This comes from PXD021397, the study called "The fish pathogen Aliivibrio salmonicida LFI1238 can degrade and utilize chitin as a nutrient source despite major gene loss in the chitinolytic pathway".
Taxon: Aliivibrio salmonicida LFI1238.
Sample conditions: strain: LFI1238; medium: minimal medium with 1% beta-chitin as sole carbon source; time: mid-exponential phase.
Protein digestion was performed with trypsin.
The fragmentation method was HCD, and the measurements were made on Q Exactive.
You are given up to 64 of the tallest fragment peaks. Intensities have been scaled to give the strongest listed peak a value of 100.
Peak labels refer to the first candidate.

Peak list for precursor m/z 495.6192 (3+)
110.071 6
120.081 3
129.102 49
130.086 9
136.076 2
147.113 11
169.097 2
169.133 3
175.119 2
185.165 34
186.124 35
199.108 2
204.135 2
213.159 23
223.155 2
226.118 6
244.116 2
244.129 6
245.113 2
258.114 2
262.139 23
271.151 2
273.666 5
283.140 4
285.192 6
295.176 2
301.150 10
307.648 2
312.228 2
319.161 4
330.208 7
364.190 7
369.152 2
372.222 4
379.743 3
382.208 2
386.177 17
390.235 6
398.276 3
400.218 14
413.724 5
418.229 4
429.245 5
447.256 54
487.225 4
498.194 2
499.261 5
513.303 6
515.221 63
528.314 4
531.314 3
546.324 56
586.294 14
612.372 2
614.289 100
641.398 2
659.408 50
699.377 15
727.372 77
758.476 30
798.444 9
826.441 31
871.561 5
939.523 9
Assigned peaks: y1 147.113, y2 262.139, y3 390.235, y4 447.256, y5 546.324, y5²⁺ 273.666, y6 659.408, y6²⁺ 330.208, y7 758.476, y7²⁺ 379.743, y8 871.561, b2 271.151, b3 386.177, b4 515.221, b4²⁺ 258.114, b5 614.289, b5²⁺ 307.648, b6 727.372, b6²⁺ 364.190, b7 826.441, b7²⁺ 413.724, b8 939.523, y1-H2O 129.102, y1-NH3 130.086, y2-H2O 244.129, y2-NH3 245.113, y3-H2O 372.222, y4-H2O 429.245, y5-H2O 528.314, y6-H2O 641.398, b3-NH3 369.152, b4-NH3 498.194, a4 487.225, a5 586.294, a6 699.377, a7 798.444, internal-VI-CO 185.165, internal-GK 186.124, internal-VI 213.159, internal-VGK 285.192, internal-GKD 301.150, internal-VIV 312.228, internal-LVGK 398.276, internal-VGKD 400.218
Potential peptides:
  RNDEVIVLVGKDK, almost certain
Formula: C64H113N19O21 | Calculated mass: 1483.8358 Da | Precursor mass error: -0.0 ppm | Share of listed intensity explained: 93% | Backbone bonds with an ion: 11 of 12 | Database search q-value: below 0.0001 | Species: Aliivibrio salmonicida